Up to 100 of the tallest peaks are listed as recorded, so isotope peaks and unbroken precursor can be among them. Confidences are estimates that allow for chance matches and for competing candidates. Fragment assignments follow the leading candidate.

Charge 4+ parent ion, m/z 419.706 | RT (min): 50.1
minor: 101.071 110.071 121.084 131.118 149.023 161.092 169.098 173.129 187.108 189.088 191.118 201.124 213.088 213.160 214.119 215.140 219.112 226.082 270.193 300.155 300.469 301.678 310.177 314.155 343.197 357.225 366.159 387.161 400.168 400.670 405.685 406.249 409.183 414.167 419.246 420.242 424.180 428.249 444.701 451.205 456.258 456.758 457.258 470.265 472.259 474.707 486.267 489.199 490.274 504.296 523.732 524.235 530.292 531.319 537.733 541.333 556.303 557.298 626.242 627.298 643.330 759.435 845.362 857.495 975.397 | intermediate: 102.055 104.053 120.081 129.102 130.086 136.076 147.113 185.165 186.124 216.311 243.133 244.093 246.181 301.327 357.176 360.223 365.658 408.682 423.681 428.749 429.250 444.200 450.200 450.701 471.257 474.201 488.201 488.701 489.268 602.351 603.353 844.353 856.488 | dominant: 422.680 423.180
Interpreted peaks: [(422.680, "b7 2+"), (423.180, "b7 2+ iso1"), (602.351, "y5"), (488.201, "b8 2+"), (120.081, "Imm-F"), (423.681, "b7 2+ iso2"), (147.113, "y1"), (489.268, "y4"), (129.102, "y1-H2O"), (488.701, "b8 2+ iso1"), (471.257, "y4-H2O"), (104.053, "Imm-M"), (360.223, "y3"), (365.658, "b6 2+"), (185.165, "int VL-CO"), (186.124, "int NV-CO"), (844.353, "b7"), (130.086, "y1-NH3"), (357.176, "int LEN"), (102.055, "Imm-E"), (246.181, "y2"), (603.353, "y5 iso1"), (244.093, "int EN"), (243.133, "int LE"), (191.118, "a2"), (490.274, "y4 iso1"), (975.397, "b8"), (845.362, "b7 iso1"), (472.259, "y4-H2O iso1"), (314.155, "b5 2+"), (537.733, "b9 2+"), (414.167, "b7-NH3 2+"), (110.071, "Imm-H"), (489.199, "b8 2+ iso2"), (343.197, "y3-NH3"), (121.084, "Imm-F iso1"), (226.082, "int EN-H2O"), (301.678, "y5 2+"), (219.112, "b2"), (424.180, "b7 2+ iso3"), (366.159, "b6 2+ iso1"), (627.298, "b5"), (214.119, "int NV"), (215.140, "int LE-CO"), (213.160, "int VL")]
Best hit: AFDRHCNMVLENVK [0.99]
Mods: none | Monoisotopic mass: 1674.7970 Da | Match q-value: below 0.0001 | From protein: Small nuclear ribonucleoprotein Sm D2 (Snrpd2, P62317) | Protein's organism: Mus musculus | Neutral mass: 1674.795 Da

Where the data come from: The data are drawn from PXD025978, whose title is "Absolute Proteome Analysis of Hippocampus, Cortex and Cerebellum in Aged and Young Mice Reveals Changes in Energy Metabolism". Organism of origin: Mus musculus. Recorded for this sample: strain: C57BL/10J; extract: SDS lysate, MED FASP LysC and trypsin digest. Proteolysis: trypsin. The measurements used Q Exactive HF as the mass spectrometer and HCD for fragmentation.